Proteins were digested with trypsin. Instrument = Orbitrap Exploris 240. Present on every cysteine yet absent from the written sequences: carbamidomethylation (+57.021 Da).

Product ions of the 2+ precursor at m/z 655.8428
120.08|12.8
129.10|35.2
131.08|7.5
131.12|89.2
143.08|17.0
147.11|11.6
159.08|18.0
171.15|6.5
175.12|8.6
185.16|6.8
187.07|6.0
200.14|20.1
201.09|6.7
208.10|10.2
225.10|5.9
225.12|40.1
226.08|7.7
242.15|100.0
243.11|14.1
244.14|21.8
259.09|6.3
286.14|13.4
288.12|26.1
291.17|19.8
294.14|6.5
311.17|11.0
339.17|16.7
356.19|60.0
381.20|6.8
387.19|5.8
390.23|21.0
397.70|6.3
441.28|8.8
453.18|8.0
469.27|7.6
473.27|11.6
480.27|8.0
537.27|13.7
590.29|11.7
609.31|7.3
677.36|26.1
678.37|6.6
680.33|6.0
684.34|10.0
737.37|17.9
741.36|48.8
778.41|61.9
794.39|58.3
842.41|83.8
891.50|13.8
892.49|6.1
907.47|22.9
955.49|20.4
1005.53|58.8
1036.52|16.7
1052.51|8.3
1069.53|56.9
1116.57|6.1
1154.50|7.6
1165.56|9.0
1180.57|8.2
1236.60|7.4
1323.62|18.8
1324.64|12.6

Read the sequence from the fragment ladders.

A precursor at m/z 655.8428 with charge 2+ means a neutral mass of 1309.671 Da.

y series | from C-terminus | start H2O + H+ (19.018):
y1 147.11: +128.09 = K
y3 291.17: +144.06 = a gap consistent with G + S
y4 390.23: +99.06 = V
y5 537.27: +147.04 = M(+15.99)
y6 684.34: +147.07 = F
y7 741.36: +57.02 = G
y8 842.41: +101.05 = T
y9 955.49: +113.08 = L/I
y10 1069.53: +114.04 = N
Beyond the last y ion, up to the whole peptide (MH+): 241.15 = a gap consistent with L/I + Q

b series from the N-terminal end, starting value H+ (1.007):
b2 242.15: +241.14 = a gap consistent with L/I + Q
b3 356.19: +114.04 = N
b4 469.27: +113.08 = L/I

So far the sequence reads (241.14 Da)NLTGFM[Oxidation]V(144.06 Da)K, with masses in place of the unread parts. Mass does not tell L from I, so L stands for either.

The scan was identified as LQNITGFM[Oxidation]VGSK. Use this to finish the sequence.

Gap 241.14 -> LQ (241.143)
Gap 144.06 -> GS (144.053)
Total: 1309.670 Da calculated, 1309.671 Da from the precursor.

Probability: 99%
Fragment assignments: 147.11: y1, 291.17: y3, 390.23: y4, 537.27: y5, 684.34: y6, 741.36: y7, 842.41: y8, 955.49: y9, 1069.53: y10, 242.15: b2, 356.19: b3, 469.27: b4, 129.10: y1-18, 473.27: y5-64, 677.36: y7-64, 778.41: y8-64, 891.50: y9-64, 1005.53: y10-64, 1052.51: y10-17, 1180.57: y11-17, 590.29: y11-18^2+, 225.12: b2-17, 339.17: b3-17, 441.28: a4, 131.08: TG-28 internal, 159.08: TG internal, 243.11: QN internal, 120.08: F immonium